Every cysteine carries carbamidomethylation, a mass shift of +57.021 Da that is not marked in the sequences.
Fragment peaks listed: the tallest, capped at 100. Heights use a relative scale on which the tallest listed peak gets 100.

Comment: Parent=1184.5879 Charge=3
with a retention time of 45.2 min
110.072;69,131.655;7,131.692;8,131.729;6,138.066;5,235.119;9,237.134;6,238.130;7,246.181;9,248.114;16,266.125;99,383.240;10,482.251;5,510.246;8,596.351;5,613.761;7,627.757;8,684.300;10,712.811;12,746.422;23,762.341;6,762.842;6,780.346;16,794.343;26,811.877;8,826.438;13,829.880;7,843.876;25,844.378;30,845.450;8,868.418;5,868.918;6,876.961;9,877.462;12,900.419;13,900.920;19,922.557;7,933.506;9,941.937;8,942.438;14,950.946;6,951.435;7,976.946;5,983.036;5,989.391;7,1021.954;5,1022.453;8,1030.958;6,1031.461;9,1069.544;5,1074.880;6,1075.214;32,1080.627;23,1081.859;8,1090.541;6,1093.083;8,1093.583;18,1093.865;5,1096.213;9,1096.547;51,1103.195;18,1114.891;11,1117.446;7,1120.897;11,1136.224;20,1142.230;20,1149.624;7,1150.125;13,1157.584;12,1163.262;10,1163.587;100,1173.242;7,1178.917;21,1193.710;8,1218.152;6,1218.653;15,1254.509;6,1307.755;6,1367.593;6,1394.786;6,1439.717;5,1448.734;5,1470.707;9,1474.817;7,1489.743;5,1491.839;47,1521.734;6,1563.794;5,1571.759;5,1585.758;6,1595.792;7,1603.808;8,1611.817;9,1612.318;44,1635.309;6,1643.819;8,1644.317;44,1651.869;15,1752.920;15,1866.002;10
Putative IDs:
  AGHPFM(+15.99)W(+31.99)NQHLGYVLTCPSNLGTGLRGGVHVK (prob. 0.85)
  something unlisted (prob. 0.15)
Formula: C157H239N47O44S2
Precursor error: +1.9 ppm
Explained intensity: 59%
Protein match: Creatine kinase M-type (CKM, P06732)
Taxon: Homo sapiens
Measured neutral mass: 3550.742 Da
Annotated peaks: immonium H 110.072; internal-HP 235.119; internal-VH 237.134; a3 238.130; y2 246.181; b3-18 248.114; b3 266.125; y3 383.240; a5 482.251; b5 510.246; y6 596.351; b10^2 627.757; b11^2 684.300; b12^2 712.811; y15^2 746.422; b13^2 794.343; y16^2 826.438; b14^2 843.876; b14^2 isotope 844.378; y17^2 876.961; y17^2 isotope 877.462; b15^2 900.419; b15^2 isotope 900.920; y9 922.557; y18^2 933.506; b16-18^2 941.937; b16-17^2 942.438; b16^2 950.946; y19^2 983.036; b8 989.391; b17-18^2 1021.954; b17-17^2 1022.453; b17^2 1030.958; b17^2 isotope 1031.461; y11 1080.627; y21^2 1093.083; y21^2 isotope 1093.583; y29^3 1096.213; b9 1117.446; y22^2 1149.624; y22^2 isotope 1150.125; p-17^3 1178.917; y12 1193.710; y23^2 1218.152; y23^2 isotope 1218.653; b10 1254.509; y13 1307.755; b11 1367.593; y14 1394.786; y26-17^2 1439.717; y15-17 1474.817; y15 1491.839; y29-64^2 1611.817; y29-17^2 1635.309; y29^2 1643.819; y16 1651.869; y17 1752.920; y18 1866.002

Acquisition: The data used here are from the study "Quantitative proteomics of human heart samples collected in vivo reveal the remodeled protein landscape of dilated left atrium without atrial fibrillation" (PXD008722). This sample is of Homo sapiens origin. Sample conditions: material: right atrium biopsy; clinical group: mitral valve regurgitation; fraction: 7. For digestion, trypsin was used. Acquisition: HCD on Q Exactive.